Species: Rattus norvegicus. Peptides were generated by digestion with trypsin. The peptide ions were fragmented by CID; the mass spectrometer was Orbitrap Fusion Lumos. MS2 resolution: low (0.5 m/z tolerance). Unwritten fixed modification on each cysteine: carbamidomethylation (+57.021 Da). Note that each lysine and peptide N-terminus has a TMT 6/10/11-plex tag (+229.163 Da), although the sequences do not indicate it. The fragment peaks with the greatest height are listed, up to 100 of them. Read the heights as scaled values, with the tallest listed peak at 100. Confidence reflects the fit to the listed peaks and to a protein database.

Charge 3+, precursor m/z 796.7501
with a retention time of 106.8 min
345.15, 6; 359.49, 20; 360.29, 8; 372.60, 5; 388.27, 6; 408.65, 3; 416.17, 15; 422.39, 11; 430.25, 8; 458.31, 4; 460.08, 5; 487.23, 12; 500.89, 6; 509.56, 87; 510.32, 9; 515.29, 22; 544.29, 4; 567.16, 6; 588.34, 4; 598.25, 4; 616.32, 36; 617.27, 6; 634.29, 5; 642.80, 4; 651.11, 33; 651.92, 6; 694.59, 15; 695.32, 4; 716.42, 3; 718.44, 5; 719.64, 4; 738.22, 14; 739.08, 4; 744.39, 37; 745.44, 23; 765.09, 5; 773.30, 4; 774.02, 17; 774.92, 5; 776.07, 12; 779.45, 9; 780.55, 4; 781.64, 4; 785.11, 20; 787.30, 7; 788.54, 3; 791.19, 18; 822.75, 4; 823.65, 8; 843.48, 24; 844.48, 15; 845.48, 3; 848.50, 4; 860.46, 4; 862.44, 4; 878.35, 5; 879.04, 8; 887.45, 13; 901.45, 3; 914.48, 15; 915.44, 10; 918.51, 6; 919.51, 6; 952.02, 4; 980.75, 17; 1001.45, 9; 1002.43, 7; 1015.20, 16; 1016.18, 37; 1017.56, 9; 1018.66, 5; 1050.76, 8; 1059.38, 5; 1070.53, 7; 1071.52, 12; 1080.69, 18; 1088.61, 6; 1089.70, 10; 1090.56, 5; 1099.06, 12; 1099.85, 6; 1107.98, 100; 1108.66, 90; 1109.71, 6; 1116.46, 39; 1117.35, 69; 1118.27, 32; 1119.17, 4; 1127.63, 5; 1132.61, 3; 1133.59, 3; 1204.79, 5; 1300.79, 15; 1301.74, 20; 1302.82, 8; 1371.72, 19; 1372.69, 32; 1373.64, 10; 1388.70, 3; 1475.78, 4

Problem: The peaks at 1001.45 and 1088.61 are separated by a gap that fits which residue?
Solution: gap=87.16; residue=serine (S); residue mass=87.03

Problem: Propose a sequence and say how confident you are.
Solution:
* EAGEQVASSPADVAEKADR | 99%

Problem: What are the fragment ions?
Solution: 718.44 is y(4), 918.51 is y(6) +AE, 1017.56 is y(7) +V, 509.56 is y(7)²⁺, 1132.61 is y(8) +D, 1300.79 is y(10) +PA, 651.11 is y(10)²⁺, 694.59 is y(11)²⁺ +S, 738.22 is y(12)²⁺ +S, 887.45 is y(15)²⁺ +QVA, 430.25 is b(2) +EA, 487.23 is b(3) +G, 616.32 is b(4) +E, 744.39 is b(5) +Q, 843.48 is b(6) +V, 422.39 is b(6)²⁺, 914.48 is b(7) +A, 1001.45 is b(8) +S, 1088.61 is b(9) +S, 1371.72 is b(12) +PAD, 1107.98 is b(18)²⁺, 1070.53 is b(9)-H2O, 1071.52 is b(9)-NH3, 588.34 is a(4), 716.42 is a(5), 1099.06 is b(18)-NH3²⁺ or b(18)-H2O²⁺, 617.27 is b(4)+i, 745.44 is b(5)+i, 844.48 is b(6)+i, 915.44 is b(7)+i, 1002.43 is b(8)+i, 1018.66 is y(7)+i

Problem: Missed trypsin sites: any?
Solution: It contains 1, located after K16.

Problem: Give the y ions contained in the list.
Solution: y4, y6, y7, y8, y10, y11, y12 and y15.